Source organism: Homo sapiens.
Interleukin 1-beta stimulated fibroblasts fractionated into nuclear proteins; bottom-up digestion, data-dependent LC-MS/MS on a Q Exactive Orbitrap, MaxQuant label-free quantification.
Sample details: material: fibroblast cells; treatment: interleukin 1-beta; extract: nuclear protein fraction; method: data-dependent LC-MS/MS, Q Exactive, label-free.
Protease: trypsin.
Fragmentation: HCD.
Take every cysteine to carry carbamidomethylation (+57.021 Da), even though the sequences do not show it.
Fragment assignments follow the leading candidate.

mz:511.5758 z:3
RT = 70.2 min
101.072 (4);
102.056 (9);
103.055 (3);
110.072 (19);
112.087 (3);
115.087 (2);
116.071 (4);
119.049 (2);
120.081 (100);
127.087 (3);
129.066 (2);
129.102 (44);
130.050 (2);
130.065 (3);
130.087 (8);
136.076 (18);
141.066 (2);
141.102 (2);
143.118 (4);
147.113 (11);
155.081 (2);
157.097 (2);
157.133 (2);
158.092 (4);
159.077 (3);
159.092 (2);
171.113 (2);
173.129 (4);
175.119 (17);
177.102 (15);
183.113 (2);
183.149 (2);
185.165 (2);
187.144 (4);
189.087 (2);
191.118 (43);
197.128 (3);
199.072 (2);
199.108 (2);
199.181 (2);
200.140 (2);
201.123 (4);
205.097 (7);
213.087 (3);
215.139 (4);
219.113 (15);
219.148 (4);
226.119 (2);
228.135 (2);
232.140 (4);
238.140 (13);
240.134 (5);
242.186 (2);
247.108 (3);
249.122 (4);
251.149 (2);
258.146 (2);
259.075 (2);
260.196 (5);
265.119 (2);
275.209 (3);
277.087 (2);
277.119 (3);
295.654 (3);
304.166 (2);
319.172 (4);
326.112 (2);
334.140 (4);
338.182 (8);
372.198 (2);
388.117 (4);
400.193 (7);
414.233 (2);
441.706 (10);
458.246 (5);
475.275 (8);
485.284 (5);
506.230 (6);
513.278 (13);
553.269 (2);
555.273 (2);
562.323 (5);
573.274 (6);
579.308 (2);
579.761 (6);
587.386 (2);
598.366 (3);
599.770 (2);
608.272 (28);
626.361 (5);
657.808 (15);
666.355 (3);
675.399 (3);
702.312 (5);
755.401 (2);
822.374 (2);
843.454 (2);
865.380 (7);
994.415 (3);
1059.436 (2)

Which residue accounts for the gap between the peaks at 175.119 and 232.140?
They sit 57.021 apart, and that matches glycine (G) (residue mass 57.021).

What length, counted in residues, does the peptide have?
13 residues long.

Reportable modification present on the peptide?
Modifications to report: none.

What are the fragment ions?
102.056  E immonium
112.087  R-NH3 immonium
120.081  F immonium
129.102  internal-VG-CO
136.076  Y immonium
157.097  internal-VG
158.092  y1-NH3
175.119  y1
177.102  internal-GF-CO
191.118  a2
205.097  internal-GF
219.113  b2
232.140  y2
238.140  y4(2+)
249.122  internal-FE-CO
277.119  internal-FE
295.654  y5(2+)
304.166  internal-FVG
334.140  internal-GFE
441.706  y7(2+)
458.246  y4-NH3
475.275  y4
506.230  y8(2+)
573.274  y5-NH3
579.761  y9(2+)
608.272  y10(2+)
657.808  y11(2+)
702.312  y6-NH3
865.380  y7-NH3
994.415  y8-NH3

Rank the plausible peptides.
1. AFVGFEYEDSRGR - 99%

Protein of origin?
Nonsense-mediated mRNA decay factor SMG8 (SMG8, Q8ND04), residues 845 to 857.

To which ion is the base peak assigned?
m/z 120.081 is F immonium: the immonium ion of phenylalanine.

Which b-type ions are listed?
b2.